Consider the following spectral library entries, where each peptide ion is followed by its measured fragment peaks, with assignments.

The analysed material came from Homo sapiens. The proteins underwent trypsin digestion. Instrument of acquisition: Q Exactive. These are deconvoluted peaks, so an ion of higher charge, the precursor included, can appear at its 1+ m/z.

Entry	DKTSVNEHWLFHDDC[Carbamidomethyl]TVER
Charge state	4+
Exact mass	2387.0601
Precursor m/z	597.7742
M/Z, intensity, assignment
165.102, 748, 
175.119, 2235, y1
177.101, 428, 
184.107, 405, 
200.139, 3235, 
209.092, 1454, 
226.118, 1680, b2-H2O
227.103, 333, b2-NH3
228.133, 1725, 
229.078, 388, 
231.661, 325, 
242.077, 693, 
244.130, 382, b2
255.044, 334, 
276.133, 936, 
306.597, 341, 
310.343, 359, 
318.363, 345, 
403.227, 436, y3
516.214, 748, y8(2+)
530.301, 480, 
533.246, 613, 
619.934, 470, y14(3+)
628.305, 491, b6-NH3
646.292, 571, y10(2+)
661.345, 1925, 
664.307, 742, y5
685.439, 746, 
686.436, 2186, 
695.104, 440, 
708.220, 403, 
715.652, 1910, y17(3+)
739.324, 1470, y11(2+)
772.373, 439, 
779.331, 1584, y6
789.404, 2141, 
790.375, 1580, 
837.408, 502, 
872.876, 416, 
894.361, 812, y7
936.474, 562, 
1031.422, 723, y8
1193.567, 10000, b10-NH3
2301.175, 554, 
Est. probability: 99%